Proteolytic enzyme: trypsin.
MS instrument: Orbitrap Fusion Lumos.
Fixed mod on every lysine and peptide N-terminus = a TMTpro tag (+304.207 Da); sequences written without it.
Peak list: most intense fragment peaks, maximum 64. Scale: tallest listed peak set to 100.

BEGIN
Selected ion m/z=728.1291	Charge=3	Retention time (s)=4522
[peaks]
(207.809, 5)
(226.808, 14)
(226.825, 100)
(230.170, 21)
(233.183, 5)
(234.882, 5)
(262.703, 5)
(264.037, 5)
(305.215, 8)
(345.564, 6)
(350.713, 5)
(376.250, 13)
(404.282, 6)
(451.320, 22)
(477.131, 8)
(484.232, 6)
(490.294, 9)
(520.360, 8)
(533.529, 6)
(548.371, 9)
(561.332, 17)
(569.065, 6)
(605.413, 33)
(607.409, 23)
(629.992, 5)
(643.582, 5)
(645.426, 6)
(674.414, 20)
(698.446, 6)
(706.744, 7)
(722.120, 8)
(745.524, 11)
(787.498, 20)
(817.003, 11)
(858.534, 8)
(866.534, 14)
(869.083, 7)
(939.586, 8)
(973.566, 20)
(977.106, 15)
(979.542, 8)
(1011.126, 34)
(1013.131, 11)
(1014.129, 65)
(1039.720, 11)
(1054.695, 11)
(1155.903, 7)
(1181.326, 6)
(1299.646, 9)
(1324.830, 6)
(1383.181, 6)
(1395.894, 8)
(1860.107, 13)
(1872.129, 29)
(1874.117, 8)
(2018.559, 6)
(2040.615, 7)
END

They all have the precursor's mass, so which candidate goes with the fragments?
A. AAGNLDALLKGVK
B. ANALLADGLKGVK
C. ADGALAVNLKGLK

Selected: B, ANALLADGLKGVK.

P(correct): 99%
Peak labels:
* 451.320 = y1
* 607.409 = y3
* 1039.720 = y4
* 520.360 = y4++
* 605.413 = y6++
* 1324.830 = y7
* 1395.894 = y8
* 698.446 = y8++
* 376.250 = b1
* 490.294 = b2
* 561.332 = b3
* 674.414 = b4
* 787.498 = b5
* 858.534 = b6
* 973.566 = b7
* 817.003 = b11++
* 866.534 = b12++
* 722.120 = precursor-H2O+++
* 305.215 = whole tag